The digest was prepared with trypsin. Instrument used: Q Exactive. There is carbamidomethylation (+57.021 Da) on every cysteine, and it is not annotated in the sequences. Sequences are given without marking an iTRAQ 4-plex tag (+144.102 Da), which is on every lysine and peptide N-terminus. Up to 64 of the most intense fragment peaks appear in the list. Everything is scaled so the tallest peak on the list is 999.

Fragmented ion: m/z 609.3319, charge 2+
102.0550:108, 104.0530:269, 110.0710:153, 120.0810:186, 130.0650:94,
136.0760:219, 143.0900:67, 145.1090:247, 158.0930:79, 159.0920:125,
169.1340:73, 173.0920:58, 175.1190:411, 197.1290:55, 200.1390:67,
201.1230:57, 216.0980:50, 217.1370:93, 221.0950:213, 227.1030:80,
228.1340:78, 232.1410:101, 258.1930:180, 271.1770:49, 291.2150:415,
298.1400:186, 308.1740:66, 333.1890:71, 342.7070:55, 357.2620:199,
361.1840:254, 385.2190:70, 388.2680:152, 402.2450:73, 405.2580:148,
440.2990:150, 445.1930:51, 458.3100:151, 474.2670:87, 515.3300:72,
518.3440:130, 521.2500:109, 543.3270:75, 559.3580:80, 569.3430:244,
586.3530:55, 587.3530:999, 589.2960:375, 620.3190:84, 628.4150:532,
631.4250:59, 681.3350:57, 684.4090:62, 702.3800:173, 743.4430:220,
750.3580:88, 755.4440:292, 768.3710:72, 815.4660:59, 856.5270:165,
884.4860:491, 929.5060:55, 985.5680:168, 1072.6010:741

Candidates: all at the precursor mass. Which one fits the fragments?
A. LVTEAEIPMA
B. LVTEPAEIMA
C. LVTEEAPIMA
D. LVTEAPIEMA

B, sequence LVTEPAEIMA. Matched ions (b and y): 5 for A, 8 for B, 6 for C and 6 for D.

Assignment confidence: 99%
Annotation:
m/z 102.0550: Imm-E
m/z 104.0530: Imm-M
m/z 145.1090: whole tag
m/z 221.0950: y2
m/z 258.1930: b1
m/z 298.1400: internal-EPA
m/z 357.2620: b2
m/z 440.2990: b3-H2O
m/z 458.3100: b3
m/z 559.3580: a4
m/z 569.3430: b4-H2O
m/z 587.3530: b4
m/z 684.4090: b5
m/z 755.4440: b6
m/z 884.4860: b7